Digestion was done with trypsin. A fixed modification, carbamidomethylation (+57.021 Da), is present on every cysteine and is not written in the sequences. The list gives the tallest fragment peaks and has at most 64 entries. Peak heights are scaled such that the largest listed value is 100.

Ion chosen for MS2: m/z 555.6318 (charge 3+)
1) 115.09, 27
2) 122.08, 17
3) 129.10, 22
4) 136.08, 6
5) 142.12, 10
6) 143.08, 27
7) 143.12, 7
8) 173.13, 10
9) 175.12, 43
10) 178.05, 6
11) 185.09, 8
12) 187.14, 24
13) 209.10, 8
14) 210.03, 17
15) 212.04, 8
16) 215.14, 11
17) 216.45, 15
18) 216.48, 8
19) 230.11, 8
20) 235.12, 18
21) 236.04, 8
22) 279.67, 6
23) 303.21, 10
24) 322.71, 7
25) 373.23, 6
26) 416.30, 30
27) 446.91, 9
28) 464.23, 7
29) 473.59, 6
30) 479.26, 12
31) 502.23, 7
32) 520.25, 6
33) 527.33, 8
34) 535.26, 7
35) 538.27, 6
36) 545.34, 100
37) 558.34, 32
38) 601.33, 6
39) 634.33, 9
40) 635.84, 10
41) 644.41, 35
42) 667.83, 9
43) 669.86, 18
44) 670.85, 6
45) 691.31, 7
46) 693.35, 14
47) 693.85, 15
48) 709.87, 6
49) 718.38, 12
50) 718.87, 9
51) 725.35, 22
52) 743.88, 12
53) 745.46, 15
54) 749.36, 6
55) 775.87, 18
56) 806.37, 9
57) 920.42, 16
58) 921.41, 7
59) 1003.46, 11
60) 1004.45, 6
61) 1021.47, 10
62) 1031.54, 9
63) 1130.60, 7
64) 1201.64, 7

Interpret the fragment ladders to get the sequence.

The neutral mass calculated from the precursor m/z 555.6318 and charge 3+ is 1663.874 Da.

Beginning at water plus a proton (19.018), read the y ions from the C-terminus:
y1 175.12: +156.10 = R
y2 303.21: +128.09 = K
y3 416.30: +113.09 = L/I
y4 545.34: +129.04 = E
y5 644.41: +99.07 = V
y6 745.46: +101.05 = T
y? 1031.54: +286.08 = an unresolved gap
y? 1130.60: +99.06 = V
y? 1201.64: +71.04 = A
What is left from the last y ion to MH+: 463.24 = an unresolved gap

Reading the b ions from the N-terminus, with a proton (1.007) as the start:
b2 143.08: +142.07 = tentatively A + A
b3 230.11: +87.03 = S
b5 464.23: +234.12 = a gap (could be A + Y, or F + S, or H + P, in either order)
b6 535.26: +71.03 = A
b7 634.33: +99.07 = V
b8 749.36: +115.03 = D
b9 806.37: +57.01 = G
b10 920.42: +114.05 = N
b11 1021.47: +101.05 = T

From these steps alone: {142.07}S{234.12}AVDGNTVELKR. L stands for leucine or isoleucine, which have the same mass.

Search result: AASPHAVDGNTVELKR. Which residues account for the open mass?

AA accounts for the 142.07 gap (calc. 142.074).
PH accounts for the 234.12 gap (calc. 234.112).
The whole peptide comes to 1663.864 Da, against 1663.874 measured.

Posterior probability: 90%
Interpreted peaks: 115.09 a2, 143.08 b2, 175.12 y1, 185.09 int SP, 209.10 int HA, 230.11 b3, 235.12 int PH, 303.21 y2, 322.71 y5 2+, 373.23 y6 2+, 416.30 y3, 464.23 b5, 479.26 y13 3+, 502.23 b11-H2O 2+, 520.25 int PHAVD, 527.33 y4-H2O, 535.26 b6, 545.34 y4, 601.33 y11 2+, 634.33 b7, 644.41 y5, 669.86 y12 2+, 709.87 y13-NH3 2+, 718.38 y13 2+, 745.46 y6, 749.36 b8, 806.37 b9, 920.42 b10, 1003.46 b11-H2O, 1004.45 b11-NH3, 1021.47 b11, 1031.54 y9, 1130.60 y10, 1201.64 y11